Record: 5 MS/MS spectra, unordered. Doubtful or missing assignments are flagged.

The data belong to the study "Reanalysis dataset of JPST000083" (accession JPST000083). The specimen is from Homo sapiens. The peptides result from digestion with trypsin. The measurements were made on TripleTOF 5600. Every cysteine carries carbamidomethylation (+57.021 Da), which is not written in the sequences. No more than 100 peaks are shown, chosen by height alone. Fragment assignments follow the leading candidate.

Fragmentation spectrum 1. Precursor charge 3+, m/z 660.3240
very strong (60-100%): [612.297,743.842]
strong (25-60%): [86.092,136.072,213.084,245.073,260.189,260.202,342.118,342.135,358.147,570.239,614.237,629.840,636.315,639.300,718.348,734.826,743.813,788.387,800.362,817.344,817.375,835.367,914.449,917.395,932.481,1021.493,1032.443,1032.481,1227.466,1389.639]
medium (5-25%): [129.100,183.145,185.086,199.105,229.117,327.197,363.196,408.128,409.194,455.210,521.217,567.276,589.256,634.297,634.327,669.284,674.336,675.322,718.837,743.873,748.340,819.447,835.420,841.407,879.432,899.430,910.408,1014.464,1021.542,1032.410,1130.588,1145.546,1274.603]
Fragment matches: no assignments
Proposed peptides: none found
Neutral mass: 1977.950 Da

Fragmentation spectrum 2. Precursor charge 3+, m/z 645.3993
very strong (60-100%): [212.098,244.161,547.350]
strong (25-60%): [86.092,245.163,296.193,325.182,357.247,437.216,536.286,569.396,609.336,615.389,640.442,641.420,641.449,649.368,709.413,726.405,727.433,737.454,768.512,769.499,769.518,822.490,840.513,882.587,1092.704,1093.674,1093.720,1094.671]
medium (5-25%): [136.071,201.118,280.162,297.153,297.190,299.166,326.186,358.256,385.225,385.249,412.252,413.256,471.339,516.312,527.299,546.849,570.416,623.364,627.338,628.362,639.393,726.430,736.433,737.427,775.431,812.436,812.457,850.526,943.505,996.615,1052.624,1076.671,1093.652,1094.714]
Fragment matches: no assignments
Proposed peptides: no confident match
Neutral mass: 1933.176 Da

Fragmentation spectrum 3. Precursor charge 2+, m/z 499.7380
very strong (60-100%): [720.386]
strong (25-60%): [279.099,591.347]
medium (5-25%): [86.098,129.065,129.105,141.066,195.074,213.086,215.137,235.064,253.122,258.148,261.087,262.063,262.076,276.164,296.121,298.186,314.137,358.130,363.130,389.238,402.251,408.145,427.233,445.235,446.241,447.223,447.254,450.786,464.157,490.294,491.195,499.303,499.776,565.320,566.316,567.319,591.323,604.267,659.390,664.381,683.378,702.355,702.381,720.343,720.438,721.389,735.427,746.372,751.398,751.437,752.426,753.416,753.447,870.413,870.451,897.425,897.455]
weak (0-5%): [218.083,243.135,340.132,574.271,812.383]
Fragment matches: no assignments
Proposed peptides: not identified
Neutral mass: 997.461 Da

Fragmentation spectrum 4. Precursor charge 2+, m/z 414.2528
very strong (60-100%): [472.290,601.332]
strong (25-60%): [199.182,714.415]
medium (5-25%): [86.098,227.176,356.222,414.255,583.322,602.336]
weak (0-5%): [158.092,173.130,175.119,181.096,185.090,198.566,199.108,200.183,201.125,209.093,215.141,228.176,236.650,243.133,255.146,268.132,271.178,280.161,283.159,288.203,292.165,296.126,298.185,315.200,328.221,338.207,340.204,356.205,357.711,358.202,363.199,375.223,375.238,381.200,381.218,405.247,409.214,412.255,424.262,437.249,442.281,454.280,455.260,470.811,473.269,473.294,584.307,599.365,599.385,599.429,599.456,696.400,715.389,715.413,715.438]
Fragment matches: no assignments
Proposed peptides: none found
Neutral mass: 826.491 Da

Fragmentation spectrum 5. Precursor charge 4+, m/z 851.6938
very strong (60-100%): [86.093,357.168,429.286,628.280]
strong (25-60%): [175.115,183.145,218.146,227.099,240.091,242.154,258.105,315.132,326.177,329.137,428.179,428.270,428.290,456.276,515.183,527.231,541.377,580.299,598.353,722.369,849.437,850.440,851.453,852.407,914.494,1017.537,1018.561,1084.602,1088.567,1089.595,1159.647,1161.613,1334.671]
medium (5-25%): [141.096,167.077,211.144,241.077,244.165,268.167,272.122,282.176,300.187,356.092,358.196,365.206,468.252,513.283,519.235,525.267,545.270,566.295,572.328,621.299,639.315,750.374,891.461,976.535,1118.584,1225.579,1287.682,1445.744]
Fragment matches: 566.295 y11^2+, 1017.537 y20^2+, 300.187 b3, 428.290 b4, 541.377 b5, 914.494 b9, 282.176 b3-H2O, 1445.744 b30-H2O^2+
Proposed peptides:
1. VISKLGNDSASANITIVESNATSTSTTGTSHLVK (0.30)
Neutral mass: 3402.746 Da